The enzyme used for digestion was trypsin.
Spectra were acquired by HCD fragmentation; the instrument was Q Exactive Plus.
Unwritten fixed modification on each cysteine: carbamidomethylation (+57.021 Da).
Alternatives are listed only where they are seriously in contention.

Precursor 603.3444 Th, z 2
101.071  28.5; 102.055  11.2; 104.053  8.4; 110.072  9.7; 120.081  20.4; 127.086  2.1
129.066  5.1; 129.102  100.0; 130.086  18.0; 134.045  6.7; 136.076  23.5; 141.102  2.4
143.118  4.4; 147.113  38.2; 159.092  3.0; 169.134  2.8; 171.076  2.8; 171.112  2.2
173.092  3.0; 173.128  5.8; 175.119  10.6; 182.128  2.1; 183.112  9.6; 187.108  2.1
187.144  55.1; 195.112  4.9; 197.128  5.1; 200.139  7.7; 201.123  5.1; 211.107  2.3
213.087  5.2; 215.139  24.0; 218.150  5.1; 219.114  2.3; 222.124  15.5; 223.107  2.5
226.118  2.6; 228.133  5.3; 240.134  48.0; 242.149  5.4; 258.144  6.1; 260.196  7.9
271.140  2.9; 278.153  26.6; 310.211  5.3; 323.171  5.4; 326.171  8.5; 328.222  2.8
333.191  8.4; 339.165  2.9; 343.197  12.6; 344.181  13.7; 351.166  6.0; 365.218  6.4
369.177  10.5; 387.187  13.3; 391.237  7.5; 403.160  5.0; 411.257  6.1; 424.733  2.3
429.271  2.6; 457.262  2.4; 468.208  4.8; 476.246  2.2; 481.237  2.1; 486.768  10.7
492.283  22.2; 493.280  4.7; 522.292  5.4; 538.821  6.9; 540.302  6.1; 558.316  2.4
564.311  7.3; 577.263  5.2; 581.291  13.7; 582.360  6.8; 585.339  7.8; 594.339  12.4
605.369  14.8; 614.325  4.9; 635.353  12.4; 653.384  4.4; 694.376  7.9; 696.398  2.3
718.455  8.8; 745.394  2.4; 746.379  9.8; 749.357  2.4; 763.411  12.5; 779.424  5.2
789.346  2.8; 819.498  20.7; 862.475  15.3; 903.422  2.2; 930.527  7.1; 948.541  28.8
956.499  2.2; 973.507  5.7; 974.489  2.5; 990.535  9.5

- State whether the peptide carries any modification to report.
  No, there is none to report.

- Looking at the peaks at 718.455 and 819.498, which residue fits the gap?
  gap=101.043; residue=threonine (T); residue mass=101.048

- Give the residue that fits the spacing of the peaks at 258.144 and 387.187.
  The two peaks differ by 129.043; this matches glutamate (E), residue mass 129.043.

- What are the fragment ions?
  - a1, 102.055
- imm(M), 104.053
- y1-H2O, 129.102
- y1-NH3, 130.086
- y1, 147.113
- b2-H2O, 240.134
- b2, 258.144
- y2, 278.153
- int. TLI-H2O, 310.211
- int. ETL-H2O, 326.171
- int. TLI, 328.222
- int. ETL, 344.181
- b3-H2O, 369.177
- b3, 387.187
- y3, 391.237
- int. TLIT, 429.271
- int. ETLI, 457.262
- y4, 492.283
- y9++, 538.821
- parent-H2O++, 594.339
- y5, 605.369
- b6-H2O, 696.398
- y6, 718.455
- y7, 819.498
- y8-H2O, 930.527
- y8, 948.541

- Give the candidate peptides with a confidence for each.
  1. EKETLITIMK [almost certain]

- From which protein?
  Secretogranin-3 (SCG3, Q8WXD2), residues 295 to 304.

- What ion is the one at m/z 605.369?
  m/z 605.369 is assigned as y5, that is, the last 5 residues (ITIMK), charge 1+.

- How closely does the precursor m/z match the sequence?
  m/z (calc) = 603.3441; error = +0.4 ppm.

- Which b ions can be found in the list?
  b2 and b3.